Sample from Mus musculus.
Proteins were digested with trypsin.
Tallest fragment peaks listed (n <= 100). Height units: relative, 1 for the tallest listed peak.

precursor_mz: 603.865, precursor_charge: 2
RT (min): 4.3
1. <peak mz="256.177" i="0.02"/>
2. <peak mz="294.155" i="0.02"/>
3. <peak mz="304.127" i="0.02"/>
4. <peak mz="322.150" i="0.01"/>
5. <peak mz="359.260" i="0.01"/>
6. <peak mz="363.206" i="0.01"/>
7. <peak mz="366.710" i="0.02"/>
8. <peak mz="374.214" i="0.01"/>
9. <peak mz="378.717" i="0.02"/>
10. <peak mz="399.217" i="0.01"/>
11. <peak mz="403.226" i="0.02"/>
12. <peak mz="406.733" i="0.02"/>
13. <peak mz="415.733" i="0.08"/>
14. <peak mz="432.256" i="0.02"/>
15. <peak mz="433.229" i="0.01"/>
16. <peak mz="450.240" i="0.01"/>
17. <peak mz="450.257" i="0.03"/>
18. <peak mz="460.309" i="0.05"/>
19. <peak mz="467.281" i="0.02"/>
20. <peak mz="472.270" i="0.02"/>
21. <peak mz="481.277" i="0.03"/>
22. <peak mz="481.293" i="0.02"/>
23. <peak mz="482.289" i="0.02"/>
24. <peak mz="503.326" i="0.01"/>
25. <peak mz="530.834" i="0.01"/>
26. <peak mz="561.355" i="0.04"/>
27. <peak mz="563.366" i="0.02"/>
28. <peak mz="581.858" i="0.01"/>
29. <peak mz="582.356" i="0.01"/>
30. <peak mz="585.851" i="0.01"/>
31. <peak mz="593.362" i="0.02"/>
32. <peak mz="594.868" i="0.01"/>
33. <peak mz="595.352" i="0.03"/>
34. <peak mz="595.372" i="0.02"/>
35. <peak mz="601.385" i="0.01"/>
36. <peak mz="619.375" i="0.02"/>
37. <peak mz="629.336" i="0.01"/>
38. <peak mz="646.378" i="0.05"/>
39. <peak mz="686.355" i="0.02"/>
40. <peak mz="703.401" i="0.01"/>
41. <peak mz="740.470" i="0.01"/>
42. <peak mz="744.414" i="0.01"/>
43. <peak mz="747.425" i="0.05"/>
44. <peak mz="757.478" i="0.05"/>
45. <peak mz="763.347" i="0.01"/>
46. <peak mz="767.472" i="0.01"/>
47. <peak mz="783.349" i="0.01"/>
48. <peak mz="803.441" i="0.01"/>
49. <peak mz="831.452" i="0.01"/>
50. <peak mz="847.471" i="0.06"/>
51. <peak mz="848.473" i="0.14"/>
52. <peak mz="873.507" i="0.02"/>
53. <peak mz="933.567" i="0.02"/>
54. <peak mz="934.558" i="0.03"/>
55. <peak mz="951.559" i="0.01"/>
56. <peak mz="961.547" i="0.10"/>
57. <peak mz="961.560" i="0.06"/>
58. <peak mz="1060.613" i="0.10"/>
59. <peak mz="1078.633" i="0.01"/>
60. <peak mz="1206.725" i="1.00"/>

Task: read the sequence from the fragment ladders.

Precursor at m/z 603.865 and 2+, hence neutral mass 1205.715 Da.

y series, read from the C-terminus, starting from water plus a proton (19.018):
y(n) 359.260: +340.242 = an unread stretch
y(n) 460.309: +101.049 = T
y(n) 561.355: +101.046 = T
y(n) 757.478: +196.123 = a gap, perhaps P + V
y(n) 951.559: +194.081 = H(+57.02)
Interval from the last y ion to the full peptide (MH+): 255.16 = a gap, perhaps R + V

In the b series, reading runs from the N-terminus and begins at a proton (1.007):
b2 256.177: +255.170 = a gap, perhaps R + V
b3 450.257: +194.080 = H(+57.02)
b5 646.378: +196.121 = a gap, perhaps P + V
b6 747.425: +101.047 = T
b7 848.473: +101.048 = T
b8 961.560: +113.087 = L/I
b9 1060.613: +99.053 = V
Spacing between the final b ion and MH+ minus water: 128.10 = K

Combined: <gap 255.170>H[Carbamidomethyl]<gap 196.121>TTLVK. These steps give only the mass of each gap. L is written for L/I.

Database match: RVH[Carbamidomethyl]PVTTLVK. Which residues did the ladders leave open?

RV accounts for the 255.170 gap (calc. 255.170).
PV accounts for the 196.121 gap (calc. 196.121).
Calculated mass 1205.724 Da; observed 1205.715 Da.

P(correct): 90%
Peak assignments:
- 256.177: b2
- 359.260: y3
- 374.214: b6^2
- 415.733: b7-18^2
- 433.229: b3-17
- 450.257: b3
- 460.309: y4
- 467.281: y8-18^2
- 472.270: b8-18^2
- 481.277: b8^2
- 561.355: y5
- 594.868: parent-18^2
- 595.352: parent-17^2
- 646.378: b5
- 747.425: b6
- 757.478: y7
- 831.452: b7-17
- 848.473: b7
- 933.567: y8-18
- 951.559: y8
- 961.560: b8
- 1060.613: b9
- 1206.725: parent